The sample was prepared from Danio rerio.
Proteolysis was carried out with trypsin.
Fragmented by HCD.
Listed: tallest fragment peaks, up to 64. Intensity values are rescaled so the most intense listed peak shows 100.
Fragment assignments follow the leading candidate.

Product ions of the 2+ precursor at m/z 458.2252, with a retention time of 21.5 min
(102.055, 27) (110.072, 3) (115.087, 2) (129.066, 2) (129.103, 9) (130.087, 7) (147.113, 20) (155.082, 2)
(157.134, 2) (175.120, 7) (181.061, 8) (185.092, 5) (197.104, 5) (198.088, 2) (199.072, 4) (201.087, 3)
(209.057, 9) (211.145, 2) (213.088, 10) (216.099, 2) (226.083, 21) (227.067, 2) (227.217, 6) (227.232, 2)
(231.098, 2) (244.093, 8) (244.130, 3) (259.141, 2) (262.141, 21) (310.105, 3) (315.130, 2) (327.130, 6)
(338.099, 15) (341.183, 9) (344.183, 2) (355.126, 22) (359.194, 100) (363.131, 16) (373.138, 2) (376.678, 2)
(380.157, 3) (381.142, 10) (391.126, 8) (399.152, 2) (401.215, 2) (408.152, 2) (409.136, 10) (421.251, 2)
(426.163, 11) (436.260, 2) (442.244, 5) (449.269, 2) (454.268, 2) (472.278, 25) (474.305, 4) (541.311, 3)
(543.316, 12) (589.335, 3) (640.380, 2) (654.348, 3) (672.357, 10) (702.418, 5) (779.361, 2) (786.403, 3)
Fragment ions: 147.113 y1 +K; 262.141 y2 +D; 359.194 y3 +P; 472.278 y4 +L; 543.316 y5 +A; 672.357 y6 +E; 786.403 y7 +N; 244.093 b2 +EN; 373.138 b3 +E; 129.103 y1-H2O; 130.087 y1-NH3; 244.130 y2-H2O; 341.183 y3-H2O; 454.268 y4-H2O; 654.348 y6-H2O; 226.083 b2-H2O; 227.067 b2-NH3; 355.126 b3-H2O; 426.163 b4-H2O; 102.055 a1; 216.099 a2; 185.092 internal PD-CO; 201.087 internal EA; 211.145 internal LP; 213.088 internal PD; 315.130 internal NEA
ID: ENEALPDK 99%
PTMs: none; Error: +1.4 ppm; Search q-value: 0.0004; Source protein: Eukaryotic translation initiation factor 4 gamma 3 isoform X1 (eif4g3b, A0AC58IL91); Residues: 645-652; Protein's organism: Danio rerio